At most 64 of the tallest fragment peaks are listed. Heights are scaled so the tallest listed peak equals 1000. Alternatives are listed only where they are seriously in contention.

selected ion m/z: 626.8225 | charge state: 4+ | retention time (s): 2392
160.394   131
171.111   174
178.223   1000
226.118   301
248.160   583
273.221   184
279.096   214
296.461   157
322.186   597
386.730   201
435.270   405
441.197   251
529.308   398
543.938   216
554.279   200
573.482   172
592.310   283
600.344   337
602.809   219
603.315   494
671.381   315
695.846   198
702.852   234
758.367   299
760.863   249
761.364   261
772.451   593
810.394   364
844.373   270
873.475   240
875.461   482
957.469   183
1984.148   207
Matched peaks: 248.160 y2; 772.451 y7; 386.730 y7++; 554.279 y10++; 602.809 y11++; 702.852 y13++; 543.938 y15+++; 322.186 b3; 435.270 b4; 875.461 b8; 758.367 y14-NH3++; 441.197 int PLDD
Possible identities:
* ALHLPLDDPQEAPDGYPIKADTK: probable, 90%
Modified residues: none | Molecular formula: C112H174N28O37 | Mass error: +0.6 ppm | Explained intensity: 41% | Cleavages seen: 8 of 22 | Precursor neutral mass: 2503.261 Da | Order not fixed by the main ion series: A1-H3, P5-D8, P9-Q10, E11-A12, D14-Y16, P17-D21, T22-K23

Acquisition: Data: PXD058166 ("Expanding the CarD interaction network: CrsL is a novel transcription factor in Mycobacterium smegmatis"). The sample was obtained from Mycolicibacterium smegmatis. Sample conditions: material: cells; genotype: wild type (untagged); time: stationary phase (24 h); medium: Middlebrook 7H9 with 0.2% glycerol and 0.05% Tween 80; extract: anti-FLAG immunoprecipitation eluate. Cleaved with trypsin. How were the spectra acquired? On Orbitrap Fusion Lumos, using HCD.